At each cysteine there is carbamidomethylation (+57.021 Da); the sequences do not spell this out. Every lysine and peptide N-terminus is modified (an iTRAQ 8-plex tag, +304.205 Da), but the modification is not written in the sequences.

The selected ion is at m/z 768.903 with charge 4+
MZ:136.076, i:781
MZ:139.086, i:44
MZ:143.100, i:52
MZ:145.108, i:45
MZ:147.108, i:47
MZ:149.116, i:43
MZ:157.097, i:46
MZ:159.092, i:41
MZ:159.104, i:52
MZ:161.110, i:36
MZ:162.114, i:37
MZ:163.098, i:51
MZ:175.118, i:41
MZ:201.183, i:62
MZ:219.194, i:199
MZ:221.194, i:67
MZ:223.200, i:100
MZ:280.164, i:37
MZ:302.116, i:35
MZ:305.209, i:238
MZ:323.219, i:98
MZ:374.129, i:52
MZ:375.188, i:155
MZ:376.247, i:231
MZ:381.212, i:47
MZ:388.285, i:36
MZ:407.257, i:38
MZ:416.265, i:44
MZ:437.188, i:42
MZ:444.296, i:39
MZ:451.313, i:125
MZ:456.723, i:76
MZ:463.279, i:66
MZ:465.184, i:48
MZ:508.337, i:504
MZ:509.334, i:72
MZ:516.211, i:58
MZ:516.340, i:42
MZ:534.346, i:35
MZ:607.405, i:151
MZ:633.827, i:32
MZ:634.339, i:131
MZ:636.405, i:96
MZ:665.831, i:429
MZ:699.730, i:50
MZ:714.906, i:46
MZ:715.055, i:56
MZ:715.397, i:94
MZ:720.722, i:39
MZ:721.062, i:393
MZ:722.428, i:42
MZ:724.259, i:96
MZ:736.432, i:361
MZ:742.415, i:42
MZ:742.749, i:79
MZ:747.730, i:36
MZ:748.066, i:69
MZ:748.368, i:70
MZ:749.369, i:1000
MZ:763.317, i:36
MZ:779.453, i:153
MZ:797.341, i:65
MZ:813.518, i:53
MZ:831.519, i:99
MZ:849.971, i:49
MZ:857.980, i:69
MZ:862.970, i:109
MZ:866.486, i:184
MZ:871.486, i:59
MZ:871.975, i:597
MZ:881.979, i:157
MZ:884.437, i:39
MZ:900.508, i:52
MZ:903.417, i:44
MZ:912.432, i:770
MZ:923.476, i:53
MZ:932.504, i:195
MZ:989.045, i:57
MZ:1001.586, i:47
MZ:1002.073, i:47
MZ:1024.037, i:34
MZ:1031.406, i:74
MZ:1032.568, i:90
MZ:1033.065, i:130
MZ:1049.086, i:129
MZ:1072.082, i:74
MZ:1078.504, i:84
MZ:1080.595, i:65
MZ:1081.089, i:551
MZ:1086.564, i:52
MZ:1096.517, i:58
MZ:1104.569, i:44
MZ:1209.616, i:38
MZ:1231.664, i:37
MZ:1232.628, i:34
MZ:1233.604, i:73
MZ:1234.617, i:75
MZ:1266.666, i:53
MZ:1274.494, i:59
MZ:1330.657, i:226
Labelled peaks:
451.31 → y1 +K
508.34 → y2 +G
607.41 → y3 +V
722.43 → y4 +D
779.45 → y5 +G
866.49 → y6 +S
1086.56 → y8 +GY
1233.60 → y9 +M(+15.99)
1330.66 → y10 +P
665.83 → y10(2+)
881.98 → y11(2+) +K
932.50 → y12(2+) +T
989.05 → y13(2+) +L
1032.57 → y14(2+) +S
1081.09 → y15(2+) +P
721.06 → y15(3+)
376.25 → b1 +A
463.28 → b2 +S
634.34 → b4 +GN
749.37 → b5 +D
912.43 → b6 +Y
1096.52 → b8 +PS
871.98 → b11(2+) +LTK
900.51 → y12-CH4SO(2+)
1049.09 → y15-CH4SO(2+)
1072.08 → y15-H2O(2+)
1078.50 → b8-H2O
862.97 → b11-H2O(2+)
884.44 → a6
157.10 → int. VG
302.12 → int. PM(+15.99)G
374.13 → int. SGND
831.52 → int. PSLTK
136.08 → Y immonium
305.21 → cleaved tag
1033.07 → y14(2+)+i
1234.62 → y9+i
Candidate peptides:
1. ASGNDYPSLTKPM(+15.99)GYSGDVGK - 0.99
Modifications: oxidation on M13
Chemical formula: C113[13C]21H214N33[15N]3O43S
Matched intensity: 68%
Source protein: Uncharacterized protein (PTTT1_LOCUS26294, A0A8J9X7H2)
Location: 95-115
Precursor neutral mass: 3071.583 Da
Residues the ladder does not order: G3-N4, G14-Y15

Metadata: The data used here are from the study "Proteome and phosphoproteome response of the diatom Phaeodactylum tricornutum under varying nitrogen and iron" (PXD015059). Sample: Phaeodactylum tricornutum. Sample conditions: material: cells. Proteins were digested with trypsin. Acquisition was done on LTQ Orbitrap Velos.